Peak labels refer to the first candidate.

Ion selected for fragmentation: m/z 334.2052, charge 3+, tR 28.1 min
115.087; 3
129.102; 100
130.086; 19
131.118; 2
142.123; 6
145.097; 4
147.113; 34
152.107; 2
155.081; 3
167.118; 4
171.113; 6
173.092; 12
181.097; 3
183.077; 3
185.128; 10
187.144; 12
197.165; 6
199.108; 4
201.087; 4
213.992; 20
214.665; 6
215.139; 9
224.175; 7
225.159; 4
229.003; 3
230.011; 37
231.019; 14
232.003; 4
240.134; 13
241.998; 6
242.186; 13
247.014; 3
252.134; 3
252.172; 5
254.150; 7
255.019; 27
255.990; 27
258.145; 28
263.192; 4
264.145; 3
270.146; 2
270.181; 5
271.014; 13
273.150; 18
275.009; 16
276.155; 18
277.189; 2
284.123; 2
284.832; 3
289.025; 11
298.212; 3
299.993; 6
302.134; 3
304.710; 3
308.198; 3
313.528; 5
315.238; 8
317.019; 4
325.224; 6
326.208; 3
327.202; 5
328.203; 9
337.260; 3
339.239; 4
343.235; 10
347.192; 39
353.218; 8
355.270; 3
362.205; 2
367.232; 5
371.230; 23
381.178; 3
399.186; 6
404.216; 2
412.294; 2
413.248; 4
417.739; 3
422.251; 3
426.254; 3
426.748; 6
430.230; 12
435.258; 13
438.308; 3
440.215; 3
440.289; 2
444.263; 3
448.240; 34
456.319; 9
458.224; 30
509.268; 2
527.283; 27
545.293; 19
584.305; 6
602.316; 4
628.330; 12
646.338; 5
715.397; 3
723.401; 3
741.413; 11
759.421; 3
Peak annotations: 129.102 [y1-18] | 130.086 [y1-17] | 147.113 [y1] | 224.175 [b2-18] | 225.159 [b2-17] | 242.186 [b2] | 252.134 [int(PTA-18)] | 258.145 [y2-18] | 264.145 [y5-18^2+] | 270.146 [int(PTA)] | 273.150 [y5^2+] | 276.155 [y2] | 277.189 [b5^2+] | 284.123 [int(TAE-18)] | 302.134 [int(TAE)] | 325.224 [int(KLT-18)] | 328.203 [precursor-18^3+] | 337.260 [b3-18] | 343.235 [int(KLT)] | 347.192 [y3] | 355.270 [b3] | 399.186 [int(PTAE)] | 430.230 [y4-18] | 435.258 [y8-18^2+] | 438.308 [b4-18] | 440.289 [int(KLTP)] | 444.263 [y8^2+] | 448.240 [y4] | 456.319 [b4] | 527.283 [y5-18] | 545.293 [y5] | 628.330 [y6-18] | 646.338 [y6] | 741.413 [y7-18] | 759.421 [y7]
Best candidate: IKLTPTAEK
Confidence: 0.99
Calculated monoisotopic mass: 999.5964 Da | Precursor error: -2.7 ppm | Backbone bonds with an ion: 8 of 8 | Source protein: Histidine ammonia-lyase (HAL, P42357) | Residues: 136-144 | Observed mass: 999.594 Da | Order not fixed by the main ion series: none

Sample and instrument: The sample analysed here came from Homo sapiens. Digested with trypsin. Precursors were fragmented using HCD.